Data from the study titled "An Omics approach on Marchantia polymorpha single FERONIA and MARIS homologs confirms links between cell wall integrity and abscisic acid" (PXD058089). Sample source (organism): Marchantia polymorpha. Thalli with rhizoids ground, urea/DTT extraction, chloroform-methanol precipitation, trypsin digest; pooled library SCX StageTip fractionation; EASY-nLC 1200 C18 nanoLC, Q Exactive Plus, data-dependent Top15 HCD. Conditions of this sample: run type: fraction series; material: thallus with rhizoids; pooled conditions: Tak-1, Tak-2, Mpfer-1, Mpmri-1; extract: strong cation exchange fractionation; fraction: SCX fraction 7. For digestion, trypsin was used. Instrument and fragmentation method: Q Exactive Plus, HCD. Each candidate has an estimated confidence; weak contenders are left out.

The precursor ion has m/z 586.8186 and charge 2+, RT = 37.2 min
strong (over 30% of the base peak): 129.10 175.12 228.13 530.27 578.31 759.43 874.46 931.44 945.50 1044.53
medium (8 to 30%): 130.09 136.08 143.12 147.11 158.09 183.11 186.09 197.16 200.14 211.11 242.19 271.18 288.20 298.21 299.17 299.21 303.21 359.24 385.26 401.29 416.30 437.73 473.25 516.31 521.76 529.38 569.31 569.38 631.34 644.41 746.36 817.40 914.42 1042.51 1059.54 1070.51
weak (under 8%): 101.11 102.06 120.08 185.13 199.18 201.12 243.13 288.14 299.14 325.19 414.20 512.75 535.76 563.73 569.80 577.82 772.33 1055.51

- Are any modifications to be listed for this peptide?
  The answer is no.

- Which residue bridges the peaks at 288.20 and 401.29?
  Measured gap 113.09 versus residue mass 113.08: a match to leucine or isoleucine (L/I).

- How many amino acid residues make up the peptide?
  Residue count: 10.

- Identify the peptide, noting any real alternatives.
  - KLNADDDIIR (99%)

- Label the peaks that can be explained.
  y1+ (175.12); y8+ (931.44); y9+ (1044.53); prec-NH3++ (578.31); y2+ (288.20); y7+ (817.40); y2-NH3+ (271.18); y3+ (401.29); y6+ (746.36); y5+ (631.34); y1-NH3+ (158.09); internal LNA (299.17); y4+ (516.31); b2+ (242.19); y8-NH3+ (914.42); a1+ (101.11); prec-H2O++ (577.82); internal LNAD (414.20)

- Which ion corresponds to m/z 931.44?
  The peak at m/z 931.44 belongs to y8+, i.e. the last 8 residues (NADDDIIR), charge 1+.